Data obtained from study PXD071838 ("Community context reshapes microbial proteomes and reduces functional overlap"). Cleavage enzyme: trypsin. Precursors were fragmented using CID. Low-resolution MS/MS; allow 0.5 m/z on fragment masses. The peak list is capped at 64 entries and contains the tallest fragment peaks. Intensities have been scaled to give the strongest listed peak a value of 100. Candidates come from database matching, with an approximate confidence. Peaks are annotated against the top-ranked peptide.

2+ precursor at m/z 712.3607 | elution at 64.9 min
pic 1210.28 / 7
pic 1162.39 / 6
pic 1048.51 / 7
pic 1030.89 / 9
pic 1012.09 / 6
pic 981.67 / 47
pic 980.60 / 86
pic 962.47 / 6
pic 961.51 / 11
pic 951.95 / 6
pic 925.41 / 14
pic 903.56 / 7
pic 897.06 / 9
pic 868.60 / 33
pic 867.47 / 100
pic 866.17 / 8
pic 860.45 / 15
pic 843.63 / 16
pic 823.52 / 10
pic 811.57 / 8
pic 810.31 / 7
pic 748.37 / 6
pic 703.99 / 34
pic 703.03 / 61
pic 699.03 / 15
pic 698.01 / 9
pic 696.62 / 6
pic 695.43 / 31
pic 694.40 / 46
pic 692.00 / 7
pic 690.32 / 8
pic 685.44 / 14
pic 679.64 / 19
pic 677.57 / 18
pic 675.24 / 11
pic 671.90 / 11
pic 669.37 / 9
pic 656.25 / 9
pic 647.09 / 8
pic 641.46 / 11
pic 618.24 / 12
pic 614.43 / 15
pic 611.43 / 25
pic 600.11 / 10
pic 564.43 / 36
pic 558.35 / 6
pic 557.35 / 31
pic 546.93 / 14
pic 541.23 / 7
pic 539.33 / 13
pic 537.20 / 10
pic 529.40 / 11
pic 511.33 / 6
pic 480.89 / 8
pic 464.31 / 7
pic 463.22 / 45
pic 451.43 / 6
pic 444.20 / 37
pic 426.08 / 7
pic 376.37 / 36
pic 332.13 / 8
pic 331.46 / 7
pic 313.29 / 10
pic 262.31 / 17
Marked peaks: y2 262.31; y3 376.37; y4 463.22; y5 564.43; y7 810.31; y8 867.47; y9 980.60; y12^2 611.43; b5 444.20; b6 557.35; b7 614.43; b9 860.45; b10 961.51; b11 1048.51; y6-NH3 694.40; b4-H2O 313.29; b6-H2O 539.33; a6 529.40; a8 685.44; precursor-H2O^2 703.03; y4 iso1 464.31; b6 iso1 558.35; y8 iso1 868.60; y9 iso1 981.67
Top candidate: SDAGIIGVFTSNSR
Conf.: 99%
Not ruled out: none in contention
Modified residues: none
Chemical formula: C60H98N18O22
Calculated monoisotopic mass: 1422.7103 Da
Error: -2.4 ppm
Intensity explained: 63%
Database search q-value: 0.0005
Protein's organism: Butyrivibrio fibrisolvens
Precursor neutral mass: 1422.707 Da